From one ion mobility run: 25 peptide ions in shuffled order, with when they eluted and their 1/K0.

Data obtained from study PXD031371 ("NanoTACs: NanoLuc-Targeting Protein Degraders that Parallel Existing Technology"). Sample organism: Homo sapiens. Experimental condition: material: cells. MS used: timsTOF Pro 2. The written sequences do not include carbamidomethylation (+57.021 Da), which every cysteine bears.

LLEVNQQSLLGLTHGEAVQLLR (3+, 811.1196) RT 102.5 min; 1/K0 = 1.048
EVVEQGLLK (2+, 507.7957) RT 54.6 min; 1/K0 = 0.837
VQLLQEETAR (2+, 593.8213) RT 52.2 min; 1/K0 = 0.895
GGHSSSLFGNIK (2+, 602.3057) RT 46.5 min; 1/K0 = 0.910
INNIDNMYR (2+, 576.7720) RT 51.2 min; 1/K0 = 0.876
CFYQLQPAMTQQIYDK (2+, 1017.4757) RT 88.2 min; 1/K0 = 1.151
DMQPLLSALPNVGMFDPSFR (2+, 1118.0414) RT 114.3 min; 1/K0 = 1.212
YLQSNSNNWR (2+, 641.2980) RT 43.2 min; 1/K0 = 0.910
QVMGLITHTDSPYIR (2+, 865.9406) RT 73.6 min; 1/K0 = 1.101
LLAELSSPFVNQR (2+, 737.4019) RT 87.9 min; 1/K0 = 0.998
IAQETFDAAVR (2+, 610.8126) RT 55.3 min; 1/K0 = 0.875
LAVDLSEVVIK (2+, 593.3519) RT 90.0 min; 1/K0 = 0.897
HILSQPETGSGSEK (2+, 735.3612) RT 34.2 min; 1/K0 = 0.960
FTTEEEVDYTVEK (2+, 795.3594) RT 63.5 min; 1/K0 = 1.010
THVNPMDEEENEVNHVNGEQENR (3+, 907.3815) RT 53.4 min; 1/K0 = 0.946
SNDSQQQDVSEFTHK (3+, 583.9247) RT 41.2 min; 1/K0 = 0.832
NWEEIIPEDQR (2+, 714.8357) RT 78.1 min; 1/K0 = 0.955
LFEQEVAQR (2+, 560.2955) RT 50.3 min; 1/K0 = 0.868
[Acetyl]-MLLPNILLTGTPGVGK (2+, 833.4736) RT 117.6 min; 1/K0 = 1.119
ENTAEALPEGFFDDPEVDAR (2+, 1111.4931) RT 96.0 min; 1/K0 = 1.191
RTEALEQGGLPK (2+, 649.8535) RT 40.3 min; 1/K0 = 0.923
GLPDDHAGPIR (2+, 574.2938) RT 42.3 min; 1/K0 = 0.871
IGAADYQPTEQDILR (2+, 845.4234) RT 75.7 min; 1/K0 = 1.036
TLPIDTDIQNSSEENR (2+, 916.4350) RT 65.6 min; 1/K0 = 1.078
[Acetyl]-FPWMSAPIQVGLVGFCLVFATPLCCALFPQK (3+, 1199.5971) RT 107.9 min; 1/K0 = 1.142